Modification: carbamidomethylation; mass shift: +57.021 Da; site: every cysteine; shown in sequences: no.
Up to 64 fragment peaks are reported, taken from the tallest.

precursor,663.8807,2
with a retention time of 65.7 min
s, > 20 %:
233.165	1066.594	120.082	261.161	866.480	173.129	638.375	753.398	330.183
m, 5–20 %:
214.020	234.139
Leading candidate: FISILDVHAGVR (prob. 0.90)
Modified residues: none
Bond coverage: 4 of 11
Measured neutral mass: 1325.747 Da
Assignments: 120.082 F immonium; 233.165 a2; 261.161 b2; 330.183 b3-H2O; 638.375 y6; 753.398 y7; 866.480 y8; 1066.594 y10

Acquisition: Sample from Microbacterium sp. Experimental condition: strain: HG3. Protease: trypsin. MS instrument: Q Exactive HF.